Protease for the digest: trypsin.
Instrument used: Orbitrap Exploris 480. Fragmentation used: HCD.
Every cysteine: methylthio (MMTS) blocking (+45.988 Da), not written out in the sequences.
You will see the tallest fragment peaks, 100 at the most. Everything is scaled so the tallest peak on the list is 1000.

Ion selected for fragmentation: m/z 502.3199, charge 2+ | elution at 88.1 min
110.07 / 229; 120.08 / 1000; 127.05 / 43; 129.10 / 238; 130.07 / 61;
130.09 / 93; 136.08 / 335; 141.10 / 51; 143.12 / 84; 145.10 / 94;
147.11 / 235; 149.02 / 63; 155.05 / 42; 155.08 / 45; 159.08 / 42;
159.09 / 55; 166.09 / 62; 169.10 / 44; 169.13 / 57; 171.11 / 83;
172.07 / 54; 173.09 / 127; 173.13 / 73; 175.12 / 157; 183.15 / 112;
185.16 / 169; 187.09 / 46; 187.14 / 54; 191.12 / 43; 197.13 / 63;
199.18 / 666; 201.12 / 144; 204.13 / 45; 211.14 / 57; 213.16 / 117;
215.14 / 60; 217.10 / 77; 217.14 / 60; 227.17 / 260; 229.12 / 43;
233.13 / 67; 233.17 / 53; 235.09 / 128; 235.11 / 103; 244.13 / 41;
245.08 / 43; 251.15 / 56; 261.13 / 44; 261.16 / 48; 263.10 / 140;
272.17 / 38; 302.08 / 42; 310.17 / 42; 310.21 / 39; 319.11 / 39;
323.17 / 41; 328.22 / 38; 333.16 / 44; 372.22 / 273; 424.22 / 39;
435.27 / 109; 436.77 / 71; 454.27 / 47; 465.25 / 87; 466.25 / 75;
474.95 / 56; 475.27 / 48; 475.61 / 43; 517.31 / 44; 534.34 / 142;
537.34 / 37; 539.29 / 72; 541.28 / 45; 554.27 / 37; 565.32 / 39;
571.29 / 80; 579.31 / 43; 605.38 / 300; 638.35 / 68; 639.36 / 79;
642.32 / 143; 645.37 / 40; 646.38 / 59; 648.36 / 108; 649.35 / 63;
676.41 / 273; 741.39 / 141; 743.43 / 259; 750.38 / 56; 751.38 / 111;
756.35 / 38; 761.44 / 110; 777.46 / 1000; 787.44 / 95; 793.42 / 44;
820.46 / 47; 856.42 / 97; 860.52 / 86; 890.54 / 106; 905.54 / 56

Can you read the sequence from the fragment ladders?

The precursor ion at m/z 502.3199 carries charge 2+, so its neutral mass is 1002.625 Da.

Take water plus a proton (19.018) as the start and read the y series from the C-terminus:
y1 175.12: +156.10 = R
y3 435.27: +260.15 = tentatively F + L/I, order unknown
y4 534.34: +99.07 = V
y5 605.38: +71.04 = A
y6 676.41: +71.03 = A
y7 777.46: +101.05 = T
y8 890.54: +113.08 = L/I
What remains between the final y ion and the whole peptide (MH+)? 113.09 = L/I

b series, read from the N-terminus, beginning at a proton (1.007):
b2 227.17: +226.16 = tentatively L/I + L/I
b3 328.22: +101.05 = T

These singly charged ions give only part of the sequence: LLTAAV[gap 260.15]R. Mass does not tell L from I, so L stands for either.

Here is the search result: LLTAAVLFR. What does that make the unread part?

Gap 260.15 -> LF (260.152)
Its calculated mass is 1002.623 Da, and the precursor gives 1002.625.

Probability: 0.99
Annotated peaks: 175.12 (y1 +R) | 435.27 (y3 +LF) | 534.34 (y4 +V) | 605.38 (y5 +A) | 676.41 (y6 +A) | 777.46 (y7 +T) | 890.54 (y8 +L) | 227.17 (b2 +LL) | 328.22 (b3 +T) | 517.31 (y4-NH3) | 436.77 (y8-H2O^2) | 310.21 (b3-H2O) | 199.18 (a2) | 244.13 (int(TAA)) | 120.08 (F immonium)